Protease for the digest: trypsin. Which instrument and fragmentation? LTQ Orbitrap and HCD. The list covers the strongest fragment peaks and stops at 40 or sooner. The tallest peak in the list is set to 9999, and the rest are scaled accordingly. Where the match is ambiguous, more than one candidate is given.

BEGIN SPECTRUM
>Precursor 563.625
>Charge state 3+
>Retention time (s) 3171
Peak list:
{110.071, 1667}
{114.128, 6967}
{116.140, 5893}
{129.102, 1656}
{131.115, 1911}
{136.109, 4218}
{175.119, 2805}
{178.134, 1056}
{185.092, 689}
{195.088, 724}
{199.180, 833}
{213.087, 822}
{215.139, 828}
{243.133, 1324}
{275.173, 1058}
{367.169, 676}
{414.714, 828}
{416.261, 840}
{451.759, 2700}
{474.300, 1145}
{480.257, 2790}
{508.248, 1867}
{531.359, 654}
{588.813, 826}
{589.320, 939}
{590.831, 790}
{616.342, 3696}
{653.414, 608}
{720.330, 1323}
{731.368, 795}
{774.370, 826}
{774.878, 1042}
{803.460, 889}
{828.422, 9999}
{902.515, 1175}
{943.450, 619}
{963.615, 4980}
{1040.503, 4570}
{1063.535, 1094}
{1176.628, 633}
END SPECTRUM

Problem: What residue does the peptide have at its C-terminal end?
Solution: Arginine, symbol R.

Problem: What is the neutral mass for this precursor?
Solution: 1687.853 Da; that is (m/z − 1.00728) times 3.

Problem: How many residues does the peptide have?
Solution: Residue count: 15.

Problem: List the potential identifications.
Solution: [Dimethyl]-LLAEGHPDPDAELQR
Confidence: 0.90

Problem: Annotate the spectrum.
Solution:
| m/z | ion |
|---|---|
| 110.071 | H immonium |
| 114.128 | a1 |
| 175.119 | y1 |
| 185.092 | PD-28 internal |
| 195.088 | GH internal |
| 213.087 | PD internal |
| 215.139 | EL-28 internal |
| 243.133 | EL internal |
| 414.714 | y7^2+ |
| 416.261 | y3 |
| 616.342 | y5 |
| 731.368 | y6 |
| 774.370 | y14^2+ |
| 774.878 | y14^2+ isotope |
| 828.422 | y7 |
| 943.450 | y8 |
| 1040.503 | y9 |

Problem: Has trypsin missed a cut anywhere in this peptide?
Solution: None present.

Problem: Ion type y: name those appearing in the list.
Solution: y1, y3, y5, y6, y7, y8, y9 and y14.